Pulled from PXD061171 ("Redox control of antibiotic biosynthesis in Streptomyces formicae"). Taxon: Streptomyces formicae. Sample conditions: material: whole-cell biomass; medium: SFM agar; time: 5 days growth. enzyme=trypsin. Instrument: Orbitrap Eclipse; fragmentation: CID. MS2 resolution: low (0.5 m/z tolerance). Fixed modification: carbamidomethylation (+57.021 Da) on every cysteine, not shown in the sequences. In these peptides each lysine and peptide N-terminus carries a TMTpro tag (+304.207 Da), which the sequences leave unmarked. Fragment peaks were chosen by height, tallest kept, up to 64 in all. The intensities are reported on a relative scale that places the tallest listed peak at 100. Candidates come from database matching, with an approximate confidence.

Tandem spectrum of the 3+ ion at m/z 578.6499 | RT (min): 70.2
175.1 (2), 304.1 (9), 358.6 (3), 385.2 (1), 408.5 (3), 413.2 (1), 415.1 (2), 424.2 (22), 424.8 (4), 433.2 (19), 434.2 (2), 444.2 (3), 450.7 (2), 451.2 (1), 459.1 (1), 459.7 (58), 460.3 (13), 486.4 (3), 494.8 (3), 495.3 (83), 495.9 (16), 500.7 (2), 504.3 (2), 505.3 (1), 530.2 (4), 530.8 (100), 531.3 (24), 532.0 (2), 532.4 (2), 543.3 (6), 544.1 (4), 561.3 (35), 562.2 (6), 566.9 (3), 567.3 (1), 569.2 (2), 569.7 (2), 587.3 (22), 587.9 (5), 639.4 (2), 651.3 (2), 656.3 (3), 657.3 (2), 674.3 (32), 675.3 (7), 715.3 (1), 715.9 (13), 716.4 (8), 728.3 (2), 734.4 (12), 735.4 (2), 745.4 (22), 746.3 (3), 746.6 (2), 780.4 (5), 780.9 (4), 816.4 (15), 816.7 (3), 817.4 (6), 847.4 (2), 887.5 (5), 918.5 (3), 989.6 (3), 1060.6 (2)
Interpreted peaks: 175.1 = y1; 304.1 = y2; 561.3 = y4; 674.3 = y5; 745.4 = y6; 816.4 = y7; 887.5 = y8; 444.2 = y8 2+; 504.3 = b2; 734.4 = b4; 847.4 = b5; 424.2 = b5 2+; 918.5 = b6; 459.7 = b6 2+; 989.6 = b7; 495.3 = b7 2+; 1060.6 = b8; 530.8 = b8 2+; 715.9 = b11 2+; 780.4 = b12 2+; 415.1 = y3-H2O; 543.3 = y4-H2O; 656.3 = y5-H2O; 728.3 = y6-NH3; 433.2 = y3 or b1; 587.3 = b3-H2O or b9 2+; 562.2 = y4 M+1; 657.3 = y5-H2O M+1; 675.3 = y5 M+1; 735.4 = b4 M+1; 746.3 = y6 M+1
Candidates:
- QATELAAALQEER (0.99)
Error: -0.1 ppm
Share of listed intensity explained: 79%
Bond coverage: 9 of 12